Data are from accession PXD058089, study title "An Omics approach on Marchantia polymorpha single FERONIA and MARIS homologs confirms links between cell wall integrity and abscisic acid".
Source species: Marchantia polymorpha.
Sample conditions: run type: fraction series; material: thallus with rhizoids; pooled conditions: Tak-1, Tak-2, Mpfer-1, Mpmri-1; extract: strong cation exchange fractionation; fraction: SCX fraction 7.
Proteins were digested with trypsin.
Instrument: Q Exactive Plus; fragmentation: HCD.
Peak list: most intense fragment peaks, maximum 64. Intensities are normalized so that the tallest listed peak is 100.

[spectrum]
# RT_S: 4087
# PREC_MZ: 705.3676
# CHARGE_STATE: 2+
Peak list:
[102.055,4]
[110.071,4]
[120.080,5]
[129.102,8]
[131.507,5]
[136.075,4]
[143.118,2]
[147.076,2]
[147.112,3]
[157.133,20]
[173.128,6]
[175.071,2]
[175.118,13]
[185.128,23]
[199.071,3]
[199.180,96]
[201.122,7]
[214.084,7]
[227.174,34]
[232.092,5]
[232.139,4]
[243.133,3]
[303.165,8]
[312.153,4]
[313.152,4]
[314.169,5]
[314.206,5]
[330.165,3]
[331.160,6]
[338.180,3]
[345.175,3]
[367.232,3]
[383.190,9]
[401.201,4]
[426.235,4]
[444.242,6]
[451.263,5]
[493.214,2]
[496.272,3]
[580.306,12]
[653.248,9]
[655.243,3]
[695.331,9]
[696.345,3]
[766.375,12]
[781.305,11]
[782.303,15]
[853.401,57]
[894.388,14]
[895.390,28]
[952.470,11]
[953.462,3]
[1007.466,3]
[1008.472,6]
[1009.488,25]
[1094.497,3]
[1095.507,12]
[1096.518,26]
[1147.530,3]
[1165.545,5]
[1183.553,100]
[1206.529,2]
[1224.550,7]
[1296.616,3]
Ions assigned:
175.12,y1
338.18,y2
451.26,y3
580.31,y4
695.33,y5
766.38,y6
853.40,y7
952.47,y8
1009.49,y9
1096.52,y10
1183.55,y11
227.17,b2
314.21,b3
1165.55,y11-H2O
199.18,a2
147.08,internal-SS-CO
173.13,internal-IS-CO
175.07,internal-SS
201.12,internal-IS
232.09,internal-SSG
243.13,internal-EL
331.16,internal-SSGV
345.18,internal-ISSG
102.06,E immonium
136.08,Y immonium
Leading candidate: LISSGVSADELYR
Estimated probability: 99%
Other candidates: none found
Calculated monoisotopic mass: 1408.7198 Da
Error: +0.6 ppm
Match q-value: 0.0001
Residues the ladder does not order: none
Another precursor seems to contribute: ALESILQC[+57.0215]C[+57.0215]TGR [z=2] - b2 185.13, y2 232.14, b3 314.17, b4 401.20, y4 493.21, y5 653.25, y6 781.31, y7 894.39, y8 1007.47, y9 1094.50